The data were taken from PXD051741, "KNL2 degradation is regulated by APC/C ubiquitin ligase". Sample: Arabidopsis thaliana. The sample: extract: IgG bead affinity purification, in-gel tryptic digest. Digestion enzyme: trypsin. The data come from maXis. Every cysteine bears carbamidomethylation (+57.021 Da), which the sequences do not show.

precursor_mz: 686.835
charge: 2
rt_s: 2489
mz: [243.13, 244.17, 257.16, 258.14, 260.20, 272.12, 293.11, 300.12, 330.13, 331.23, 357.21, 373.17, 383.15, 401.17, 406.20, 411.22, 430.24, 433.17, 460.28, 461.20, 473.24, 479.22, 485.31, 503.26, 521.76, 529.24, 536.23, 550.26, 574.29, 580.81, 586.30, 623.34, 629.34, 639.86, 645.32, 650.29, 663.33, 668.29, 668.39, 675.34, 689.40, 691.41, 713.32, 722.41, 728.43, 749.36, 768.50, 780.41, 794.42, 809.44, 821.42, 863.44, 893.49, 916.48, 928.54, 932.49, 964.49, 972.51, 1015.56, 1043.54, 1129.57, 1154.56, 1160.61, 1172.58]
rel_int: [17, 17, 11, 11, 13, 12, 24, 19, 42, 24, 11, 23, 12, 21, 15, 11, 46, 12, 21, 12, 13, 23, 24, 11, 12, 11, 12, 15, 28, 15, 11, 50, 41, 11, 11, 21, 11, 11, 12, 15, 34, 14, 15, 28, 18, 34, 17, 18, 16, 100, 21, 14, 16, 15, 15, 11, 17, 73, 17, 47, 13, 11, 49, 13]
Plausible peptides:
  AEEAYSVYELAK (very strong, 99%)
PTMs: none
Calculated mass: 1371.6558 Da
Explained intensity: 35%
Cleavages seen: 8 of 11
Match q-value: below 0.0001
Observed mass: 1371.655 Da
Marked peaks:
330.13	b3
331.23	y3
383.15	b4-18
401.17	b4
406.20	YEL internal
460.28	y4
479.22	SVYE internal
623.34	y5
722.41	y6
809.44	y7
972.51	y8
1043.54	y9
1154.56	y10-18
1172.58	y10